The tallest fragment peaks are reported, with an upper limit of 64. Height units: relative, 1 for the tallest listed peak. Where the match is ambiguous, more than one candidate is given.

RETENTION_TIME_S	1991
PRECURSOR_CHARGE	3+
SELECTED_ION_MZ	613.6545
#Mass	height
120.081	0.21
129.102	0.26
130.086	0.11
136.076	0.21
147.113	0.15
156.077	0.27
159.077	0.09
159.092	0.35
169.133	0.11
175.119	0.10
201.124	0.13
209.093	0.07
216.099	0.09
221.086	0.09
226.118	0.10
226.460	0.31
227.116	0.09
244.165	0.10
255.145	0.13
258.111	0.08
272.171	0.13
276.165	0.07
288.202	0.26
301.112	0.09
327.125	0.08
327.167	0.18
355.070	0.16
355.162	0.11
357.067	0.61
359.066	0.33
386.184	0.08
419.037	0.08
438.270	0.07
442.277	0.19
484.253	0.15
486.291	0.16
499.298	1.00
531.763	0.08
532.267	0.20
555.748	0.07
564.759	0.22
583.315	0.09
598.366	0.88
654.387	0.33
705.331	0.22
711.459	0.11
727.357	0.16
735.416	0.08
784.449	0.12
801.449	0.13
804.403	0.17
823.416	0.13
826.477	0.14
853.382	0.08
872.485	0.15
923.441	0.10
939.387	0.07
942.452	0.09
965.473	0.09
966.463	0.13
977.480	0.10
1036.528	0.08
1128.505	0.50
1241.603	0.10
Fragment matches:
120.081,F immonium
175.119,y1
216.099,internal-TGG
255.145,y2-NH3
272.171,y2
301.112,internal-GGAD
386.184,b3
442.277,y4
499.298,y5
555.748,b12-H2O^2+
564.759,b12^2+
598.366,y6
711.459,y7
727.357,b7
826.477,y8
942.452,b10
1128.505,b12
1241.603,b13
Rank 1: TFHQGGVTGGADIVGGLPR
Match confidence: high, 99%
Other contenders: none
Modifications: none | Molecular formula: C80H127N25O25 | Precursor mass error: -1.0 ppm | Share of listed intensity explained: 37% | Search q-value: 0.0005
Probable co-eluting peptide: TGRPYYNAIVWQDTR (3+, m/z 613.98): b2 159.077, y2 276.165, y5 705.331, y6 804.403, b8 923.441, b9 1036.528

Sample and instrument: Experimental condition: organism: Mycobacterium smegmatis; material: cell lysate immunoprecipitate; treatment: anti-FLAG pull-down; time: 12 h growth. Digest: trypsin. Which instrument and fragmentation? orbitrap and HCD.